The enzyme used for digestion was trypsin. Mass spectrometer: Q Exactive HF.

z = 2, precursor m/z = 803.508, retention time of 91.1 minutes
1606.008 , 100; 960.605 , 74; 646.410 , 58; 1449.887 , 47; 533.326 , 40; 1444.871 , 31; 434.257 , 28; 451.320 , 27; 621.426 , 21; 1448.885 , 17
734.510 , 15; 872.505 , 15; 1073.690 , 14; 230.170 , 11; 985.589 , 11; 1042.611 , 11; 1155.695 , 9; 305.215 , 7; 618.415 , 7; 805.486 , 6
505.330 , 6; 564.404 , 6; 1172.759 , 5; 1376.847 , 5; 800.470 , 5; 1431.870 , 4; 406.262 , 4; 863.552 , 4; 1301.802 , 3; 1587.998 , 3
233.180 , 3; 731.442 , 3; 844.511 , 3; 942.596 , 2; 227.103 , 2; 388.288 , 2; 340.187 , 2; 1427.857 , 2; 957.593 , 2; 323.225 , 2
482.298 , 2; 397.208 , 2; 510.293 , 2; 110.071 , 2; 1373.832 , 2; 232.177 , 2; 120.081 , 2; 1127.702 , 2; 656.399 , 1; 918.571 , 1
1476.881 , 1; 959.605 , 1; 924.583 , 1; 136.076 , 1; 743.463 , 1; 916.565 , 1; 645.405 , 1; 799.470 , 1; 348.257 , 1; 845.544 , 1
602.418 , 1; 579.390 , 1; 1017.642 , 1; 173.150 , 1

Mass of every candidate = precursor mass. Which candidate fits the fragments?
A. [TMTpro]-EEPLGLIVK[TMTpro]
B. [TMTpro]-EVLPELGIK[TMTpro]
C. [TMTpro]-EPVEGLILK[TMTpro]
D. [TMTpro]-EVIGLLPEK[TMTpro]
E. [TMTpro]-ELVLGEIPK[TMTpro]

It's B: [TMTpro]-EVLPELGIK[TMTpro]. b and y ions matched: 4 for A, 16 for B, 6 for C, 8 for D and 6 for E.

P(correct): 0.99
Peak assignments:
* 451.32 = y1 +K[TMTpro]
* 564.40 = y2 +I
* 621.43 = y3 +G
* 734.51 = y4 +L
* 863.55 = y5 +E
* 960.61 = y6 +P
* 1073.69 = y7 +L
* 1172.76 = y8 +V
* 434.26 = b1 +[TMTpro]-E
* 533.33 = b2 +V
* 646.41 = b3 +L
* 743.46 = b4 +P
* 872.51 = b5 +E
* 985.59 = b6 +L
* 1042.61 = b7 +G
* 1155.70 = b8 +I
* 845.54 = y5-H2O
* 942.60 = y6-H2O
* 406.26 = a1
* 505.33 = a2
* 618.42 = a3
* 844.51 = a5
* 957.59 = a6
* 1127.70 = a8
* 1606.01 = p
* 227.10 = internal PE
* 340.19 = internal LPE
* 397.21 = internal PELG
* 510.29 = internal PELGI
* 305.22 = whole tag